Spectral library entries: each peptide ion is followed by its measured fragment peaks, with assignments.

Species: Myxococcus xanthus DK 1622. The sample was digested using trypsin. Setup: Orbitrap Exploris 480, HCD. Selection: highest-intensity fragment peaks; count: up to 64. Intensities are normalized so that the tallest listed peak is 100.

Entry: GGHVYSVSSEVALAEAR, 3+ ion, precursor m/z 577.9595
  252.110;10.3 b3
  280.164;4.2 y5^2
  286.104;4.8 internal SSE-H2O
  304.114;3.7 internal SSE
  327.673;3.9
  336.677;7.0
  351.178;11.3 b4
  375.199;19.2 y3
  419.696;5.7
  428.703;5.1 b9-H2O^2
  446.236;66.6 y4
  457.247;3.3
  483.246;3.3
  484.217;7.5
  488.230;3.1
  493.223;10.6 b10-H2O^2
  502.230;11.1 b10^2
  514.242;9.2 b5
  518.737;4.4
  535.800;3.1
  537.763;3.3
  542.284;6.8
  551.763;3.4 b11^2
  559.321;68.9 y5
  574.972;3.9
  583.264;5.1 b6-H2O
  601.272;10.2 b6
  607.995;4.6
  615.348;4.6
  630.358;100.0 y6
  659.324;3.0
  668.339;3.8
  682.329;15.3 b7-H2O
  693.364;4.8
  700.343;14.1 b7
  728.880;3.3
  729.427;36.5 y7
  754.357;5.6
  768.393;12.9
  769.375;8.9
  776.347;3.0
  787.370;11.9 b8
  791.405;2.8
  812.926;7.6
  813.424;10.7
  838.383;6.6
  839.405;4.3
  840.443;5.6
  855.402;9.2
  856.400;14.6 b9-H2O
  858.469;7.1 y8
  874.398;5.6 b9
  890.478;3.1
  908.460;4.3
  911.486;4.7
  941.474;6.8
  945.501;7.9 y9
  954.469;6.9
  965.489;6.5
  967.446;3.3
  985.438;24.0 b10-H2O
  1003.448;39.2 b10
  1102.516;7.3 b11
  1173.547;8.4 b12
Posterior probability: 0.99